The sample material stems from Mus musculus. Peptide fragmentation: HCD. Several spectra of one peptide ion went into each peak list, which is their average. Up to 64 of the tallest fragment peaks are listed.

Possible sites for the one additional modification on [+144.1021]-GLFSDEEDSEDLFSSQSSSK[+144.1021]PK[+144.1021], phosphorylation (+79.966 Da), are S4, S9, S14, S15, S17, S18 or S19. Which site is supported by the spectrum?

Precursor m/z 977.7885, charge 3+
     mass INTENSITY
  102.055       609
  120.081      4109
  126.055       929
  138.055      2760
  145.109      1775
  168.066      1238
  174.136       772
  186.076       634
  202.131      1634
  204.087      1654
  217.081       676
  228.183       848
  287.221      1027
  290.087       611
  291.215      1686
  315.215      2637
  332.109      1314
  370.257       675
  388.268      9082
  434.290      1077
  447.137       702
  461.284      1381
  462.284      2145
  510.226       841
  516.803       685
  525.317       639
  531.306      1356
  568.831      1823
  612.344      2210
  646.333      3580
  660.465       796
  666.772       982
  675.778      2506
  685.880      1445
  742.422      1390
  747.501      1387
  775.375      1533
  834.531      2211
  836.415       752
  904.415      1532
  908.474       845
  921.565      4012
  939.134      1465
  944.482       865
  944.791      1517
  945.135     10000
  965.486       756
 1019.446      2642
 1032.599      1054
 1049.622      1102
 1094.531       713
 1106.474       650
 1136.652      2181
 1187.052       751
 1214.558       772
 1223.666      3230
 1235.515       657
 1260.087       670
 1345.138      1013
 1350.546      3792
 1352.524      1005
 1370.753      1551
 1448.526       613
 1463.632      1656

The site that agrees with y15 2+ at 965.486 and y17 2+ at 1094.531 is S4 and not S9. Placement on S4 fits y9 2+ at 612.344, y10 2+ at 685.880 and y10 at 1370.753; placement on S14 does not. S4 accounts for y8 2+ at 568.831, y9 2+ at 612.344 and y8 at 1136.652, which S15 cannot do. The modified residue is S4: [+144.1021]-GLFS[+79.9663]DEEDSEDLFSSQSSSK[+144.1021]PK[+144.1021].

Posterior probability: 99%
Assigned peaks: 291.215 y1 | 388.268 y2 | 660.465 y3 | 747.501 y4 | 834.531 y5 | 921.565 y6 | 461.284 y6 2+ | 1049.622 y7 | 525.317 y7 2+ | 1136.652 y8 | 568.831 y8 2+ | 612.344 y9 2+ | 1370.753 y10 | 685.880 y10 2+ | 742.422 y11 2+ | 965.486 y15 2+ | 1094.531 y17 2+ | 202.131 b1 | 315.215 b2 | 462.284 b3 | 1448.526 b11 | 370.257 y2-H2O | 1032.599 y7-NH3 | 516.803 y7-NH3 2+ | 1260.087 y20-H3PO4 2+ | 531.306 b4-H3PO4 | 646.333 b5-H3PO4 | 775.375 b6-H3PO4 | 904.415 b7-H3PO4 | 1019.446 b8-H3PO4 | 1106.474 b9-H3PO4 | 1350.546 b11-H3PO4 | 1463.632 b12-H3PO4 | 174.136 a1 | 287.221 a2 | 434.290 a3 | 945.135 parent-H3PO4 3+ | 217.081 internal-SE | 332.109 internal-EDS | 447.137 internal-DSED | 102.055 Imm-E | 120.081 Imm-F | 145.109 tag ion